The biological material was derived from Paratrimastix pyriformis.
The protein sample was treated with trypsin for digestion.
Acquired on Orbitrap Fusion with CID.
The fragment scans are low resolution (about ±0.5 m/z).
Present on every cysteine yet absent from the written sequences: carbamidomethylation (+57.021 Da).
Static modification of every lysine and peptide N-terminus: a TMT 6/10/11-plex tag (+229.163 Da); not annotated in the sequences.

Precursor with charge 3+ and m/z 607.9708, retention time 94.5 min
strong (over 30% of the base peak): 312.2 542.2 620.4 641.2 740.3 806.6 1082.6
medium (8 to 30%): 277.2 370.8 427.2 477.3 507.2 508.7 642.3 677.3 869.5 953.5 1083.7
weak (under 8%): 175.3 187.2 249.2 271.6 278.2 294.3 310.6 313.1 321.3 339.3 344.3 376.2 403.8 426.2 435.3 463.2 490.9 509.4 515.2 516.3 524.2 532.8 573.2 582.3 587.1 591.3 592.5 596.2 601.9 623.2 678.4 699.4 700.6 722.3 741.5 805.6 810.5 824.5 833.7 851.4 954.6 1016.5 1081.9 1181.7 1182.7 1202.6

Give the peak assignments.
- 312.2: y2 +HR
- 427.2: y3 +D
- 542.2: y4 +D
- 641.2: y5 +V
- 321.3: y5++
- 370.8: y6++ +V
- 869.5: y7 +E
- 435.3: y7++
- 1016.5: y8 +F
- 508.7: y8++
- 1202.6: y10 +GE
- 601.9: y10++
- 344.3: b1 +N
- 507.2: b2 +Y
- 620.4: b3 +I
- 677.3: b4 +G
- 806.6: b5 +E
- 953.5: b6 +F
- 477.3: b6++
- 1082.6: b7 +E
- 1181.7: b8 +V
- 591.3: b8++
- 824.5: b12++
- 524.2: y4-H2O
- 532.8: b7-H2O++
- 740.3: y6 or y12++
- 642.3: y5 isotope
- 678.4: b4 isotope
- 954.6: b6 isotope
- 1083.7: b7 isotope
- 1182.7: b8 isotope

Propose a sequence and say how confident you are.
1. NYIGEFEVVDDHR [high]

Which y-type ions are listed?
y2, y3, y4, y5, y6, y7, y8 and y10.